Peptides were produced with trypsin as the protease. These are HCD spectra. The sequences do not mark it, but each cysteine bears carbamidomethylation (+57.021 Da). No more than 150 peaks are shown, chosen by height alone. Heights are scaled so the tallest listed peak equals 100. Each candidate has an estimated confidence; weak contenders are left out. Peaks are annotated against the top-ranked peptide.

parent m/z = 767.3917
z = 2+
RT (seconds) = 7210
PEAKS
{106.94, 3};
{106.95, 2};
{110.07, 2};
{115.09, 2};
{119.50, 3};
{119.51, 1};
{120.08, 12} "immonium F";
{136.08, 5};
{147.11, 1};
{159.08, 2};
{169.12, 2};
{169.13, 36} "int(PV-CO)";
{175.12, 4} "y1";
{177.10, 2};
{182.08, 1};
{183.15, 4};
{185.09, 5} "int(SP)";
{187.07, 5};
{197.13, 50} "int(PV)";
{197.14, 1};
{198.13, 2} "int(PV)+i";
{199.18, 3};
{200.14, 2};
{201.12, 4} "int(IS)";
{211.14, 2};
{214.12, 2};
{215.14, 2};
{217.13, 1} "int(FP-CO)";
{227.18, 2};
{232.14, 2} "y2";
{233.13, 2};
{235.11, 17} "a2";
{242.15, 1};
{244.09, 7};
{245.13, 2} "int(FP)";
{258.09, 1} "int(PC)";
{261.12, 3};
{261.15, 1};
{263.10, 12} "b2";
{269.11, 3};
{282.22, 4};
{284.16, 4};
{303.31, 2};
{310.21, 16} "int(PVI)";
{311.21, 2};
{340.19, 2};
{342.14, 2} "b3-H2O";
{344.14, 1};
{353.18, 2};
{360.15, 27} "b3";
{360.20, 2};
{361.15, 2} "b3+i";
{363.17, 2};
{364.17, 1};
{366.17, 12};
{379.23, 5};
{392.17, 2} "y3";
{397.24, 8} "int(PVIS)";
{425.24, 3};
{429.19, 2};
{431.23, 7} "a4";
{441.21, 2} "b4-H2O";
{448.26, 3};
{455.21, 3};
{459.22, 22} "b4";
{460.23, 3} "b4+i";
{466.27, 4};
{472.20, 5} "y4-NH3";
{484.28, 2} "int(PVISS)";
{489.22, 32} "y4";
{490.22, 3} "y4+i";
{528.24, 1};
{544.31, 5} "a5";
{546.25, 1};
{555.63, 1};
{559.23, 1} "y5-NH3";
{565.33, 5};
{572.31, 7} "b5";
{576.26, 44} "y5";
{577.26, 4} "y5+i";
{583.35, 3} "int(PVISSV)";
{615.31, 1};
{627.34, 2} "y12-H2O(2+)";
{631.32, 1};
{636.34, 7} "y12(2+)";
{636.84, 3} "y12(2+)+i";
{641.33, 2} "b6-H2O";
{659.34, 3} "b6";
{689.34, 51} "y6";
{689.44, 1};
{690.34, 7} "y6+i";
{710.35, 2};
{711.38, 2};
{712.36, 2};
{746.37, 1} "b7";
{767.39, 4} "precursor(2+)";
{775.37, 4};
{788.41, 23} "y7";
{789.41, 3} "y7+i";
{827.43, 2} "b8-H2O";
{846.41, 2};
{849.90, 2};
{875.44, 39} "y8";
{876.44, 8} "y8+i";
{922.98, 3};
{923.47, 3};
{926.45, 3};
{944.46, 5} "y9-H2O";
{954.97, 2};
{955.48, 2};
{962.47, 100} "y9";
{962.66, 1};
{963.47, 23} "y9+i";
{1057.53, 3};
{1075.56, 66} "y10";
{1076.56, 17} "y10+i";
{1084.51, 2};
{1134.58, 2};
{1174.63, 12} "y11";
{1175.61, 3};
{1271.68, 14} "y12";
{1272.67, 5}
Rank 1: DFPVISSVLSPCGR (prob. 99%)
Bond coverage: 12 of 13
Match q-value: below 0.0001
Order not shown by the fragments: D1-F2